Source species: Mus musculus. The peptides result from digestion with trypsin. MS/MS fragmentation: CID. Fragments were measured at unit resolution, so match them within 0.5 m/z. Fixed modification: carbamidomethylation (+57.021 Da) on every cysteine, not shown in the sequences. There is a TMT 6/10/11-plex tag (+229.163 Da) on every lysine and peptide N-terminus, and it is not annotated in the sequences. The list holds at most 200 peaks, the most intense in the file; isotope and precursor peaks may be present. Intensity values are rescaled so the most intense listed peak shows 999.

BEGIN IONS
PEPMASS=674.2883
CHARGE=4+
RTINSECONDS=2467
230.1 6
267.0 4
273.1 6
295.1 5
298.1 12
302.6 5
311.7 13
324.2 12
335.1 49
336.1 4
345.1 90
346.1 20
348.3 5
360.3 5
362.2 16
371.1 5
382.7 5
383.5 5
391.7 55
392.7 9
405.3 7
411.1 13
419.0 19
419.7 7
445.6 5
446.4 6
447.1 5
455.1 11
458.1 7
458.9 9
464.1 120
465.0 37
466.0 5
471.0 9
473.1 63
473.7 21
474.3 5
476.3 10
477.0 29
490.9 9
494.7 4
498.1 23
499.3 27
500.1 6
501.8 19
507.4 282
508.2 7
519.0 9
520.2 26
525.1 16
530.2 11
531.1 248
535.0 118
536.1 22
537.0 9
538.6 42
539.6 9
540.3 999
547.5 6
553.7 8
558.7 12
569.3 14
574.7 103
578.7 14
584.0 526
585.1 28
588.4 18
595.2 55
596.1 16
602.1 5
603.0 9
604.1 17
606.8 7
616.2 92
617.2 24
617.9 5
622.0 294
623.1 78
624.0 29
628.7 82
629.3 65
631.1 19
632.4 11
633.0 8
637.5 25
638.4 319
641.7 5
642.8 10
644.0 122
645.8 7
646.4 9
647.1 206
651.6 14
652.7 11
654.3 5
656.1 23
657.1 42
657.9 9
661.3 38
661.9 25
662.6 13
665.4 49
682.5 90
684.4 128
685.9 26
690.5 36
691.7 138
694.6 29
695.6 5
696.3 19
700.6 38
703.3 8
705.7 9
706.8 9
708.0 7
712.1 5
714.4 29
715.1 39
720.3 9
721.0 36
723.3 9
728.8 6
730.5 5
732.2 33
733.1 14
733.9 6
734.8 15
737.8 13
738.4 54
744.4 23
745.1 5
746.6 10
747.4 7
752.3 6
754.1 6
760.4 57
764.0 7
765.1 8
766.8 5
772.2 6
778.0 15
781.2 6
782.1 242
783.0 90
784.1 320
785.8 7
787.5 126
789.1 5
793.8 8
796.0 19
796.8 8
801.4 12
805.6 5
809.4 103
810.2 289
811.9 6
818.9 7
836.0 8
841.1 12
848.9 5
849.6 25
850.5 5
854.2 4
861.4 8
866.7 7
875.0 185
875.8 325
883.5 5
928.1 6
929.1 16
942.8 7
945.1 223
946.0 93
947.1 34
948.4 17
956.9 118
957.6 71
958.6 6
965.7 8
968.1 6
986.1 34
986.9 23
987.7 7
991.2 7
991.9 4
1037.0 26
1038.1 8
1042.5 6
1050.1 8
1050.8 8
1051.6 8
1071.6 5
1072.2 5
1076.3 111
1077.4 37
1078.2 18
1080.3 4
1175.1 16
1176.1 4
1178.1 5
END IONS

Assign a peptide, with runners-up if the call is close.
DLHQNCPHCQVMYCSAECR (very high)

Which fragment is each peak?
335.1 y2, 345.1 b1, 464.1 y3, 465.0 y3+i, 507.4 b10(3+), 535.0 y4, 536.1 y4+i, 540.3 b11(3+), 584.0 b12(3+), 595.2 b3, 596.1 b3+i, 616.2 b8(2+), 622.0 y5, 623.1 y5+i, 638.4 b13(3+), 691.7 b14(3+), 732.2 y11(2+), 760.4 b10(2+), 782.1 y6, 783.0 y6+i, 784.1 y18(3+), 787.5 b17(3+), 810.2 b11(2+), 875.8 b12(2+), 945.1 y7, 946.0 y7+i, 956.9 b13(2+), 986.1 y15(2+), 1037.0 b14(2+), 1076.3 y8

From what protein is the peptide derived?
Protein-lysine N-trimethyltransferase SMYD5 (Smyd5, Q3TYX3), residues 106 to 124.

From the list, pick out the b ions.
b1, b3, b8, b10, b11, b12, b13, b14 and b17.

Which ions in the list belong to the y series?
y2, y3, y4, y5, y6, y7, y8, y11, y15 and y18.